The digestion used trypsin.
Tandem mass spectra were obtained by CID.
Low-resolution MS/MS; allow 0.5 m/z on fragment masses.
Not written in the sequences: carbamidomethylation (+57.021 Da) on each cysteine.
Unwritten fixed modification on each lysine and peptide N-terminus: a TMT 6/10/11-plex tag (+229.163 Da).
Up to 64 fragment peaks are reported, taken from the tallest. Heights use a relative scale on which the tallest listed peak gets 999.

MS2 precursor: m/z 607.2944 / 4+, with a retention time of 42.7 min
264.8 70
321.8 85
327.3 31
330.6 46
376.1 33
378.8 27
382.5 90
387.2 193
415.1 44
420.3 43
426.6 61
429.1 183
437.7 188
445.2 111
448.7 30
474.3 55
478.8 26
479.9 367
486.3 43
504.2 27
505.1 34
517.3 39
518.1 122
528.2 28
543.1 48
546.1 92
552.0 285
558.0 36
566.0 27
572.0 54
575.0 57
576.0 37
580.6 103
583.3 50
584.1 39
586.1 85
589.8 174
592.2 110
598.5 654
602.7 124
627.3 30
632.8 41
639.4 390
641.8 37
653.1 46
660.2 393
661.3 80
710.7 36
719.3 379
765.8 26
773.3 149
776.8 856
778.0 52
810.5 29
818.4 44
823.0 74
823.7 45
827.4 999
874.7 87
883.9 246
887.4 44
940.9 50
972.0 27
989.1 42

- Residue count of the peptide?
  Its length is 18 residues.

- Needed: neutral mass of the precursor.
  2425.148 Da, which is the difference m/z − 1.00728 multiplied by 4.

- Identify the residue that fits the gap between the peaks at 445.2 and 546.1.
  Here the gap is 100.9, a match for threonine (T) with its residue mass of 101.0.

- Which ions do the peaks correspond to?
  b5²⁺ 387.2
b6²⁺ 437.7
b2 445.2
y11³⁺ 479.9
a3 518.1
b3-H2O 528.2
b3 546.1
y13³⁺ 552.0
y14³⁺ 589.8
p-H2O⁴⁺ 602.7
y10²⁺ 639.4
b4 660.2
b4 M+1 661.3
y11²⁺ 719.3
b11²⁺ 765.8
b5 773.3
y12²⁺ 776.8
y13²⁺ 827.4
y14²⁺ 883.9
b13²⁺ 887.4
y15²⁺ 940.9

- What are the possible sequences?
  SQTNLTDCPFHDQPHLMR
Confidence in the match: almost certain
Close rivals: n/a

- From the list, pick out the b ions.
  b2, b3, b4, b5, b6, b11 and b13.

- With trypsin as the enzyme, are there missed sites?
  No missed cleavages.

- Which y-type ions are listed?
  y10, y11, y12, y13, y14 and y15.